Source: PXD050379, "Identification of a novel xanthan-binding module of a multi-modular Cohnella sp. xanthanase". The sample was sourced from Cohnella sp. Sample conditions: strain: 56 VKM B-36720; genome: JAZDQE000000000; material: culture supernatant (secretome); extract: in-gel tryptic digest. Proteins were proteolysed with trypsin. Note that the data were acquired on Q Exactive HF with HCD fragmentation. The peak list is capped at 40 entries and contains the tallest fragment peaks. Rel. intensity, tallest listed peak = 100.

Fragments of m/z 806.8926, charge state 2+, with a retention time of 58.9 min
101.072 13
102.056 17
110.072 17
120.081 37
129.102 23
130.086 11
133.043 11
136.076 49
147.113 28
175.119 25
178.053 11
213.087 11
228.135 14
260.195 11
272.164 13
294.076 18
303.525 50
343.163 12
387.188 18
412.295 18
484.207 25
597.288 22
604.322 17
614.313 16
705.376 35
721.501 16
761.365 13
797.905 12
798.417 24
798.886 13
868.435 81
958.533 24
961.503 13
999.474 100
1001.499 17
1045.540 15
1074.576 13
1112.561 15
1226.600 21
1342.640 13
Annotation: immonium Y 136.076; y_1 175.119; internal NL 228.135; b_3 272.164; internal LDN 343.163; b_4 387.188; b_5-17 484.207; b_6-17 597.288; y_5 604.322; b_6 614.313; y_6 705.376; y_7 868.435; y_8 999.474; y_9 1112.561; y_10 1226.600
Best match: TGLDNLMYTAMLNR
Match confidence: 90%
Mods: none; Elemental formula: C68H113N19O22S2; Monoisotopic mass: 1611.7749 Da; Mass error: -2.6 ppm; Backbone bonds with an ion: 8 of 13; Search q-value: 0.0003; Measured neutral mass: 1611.771 Da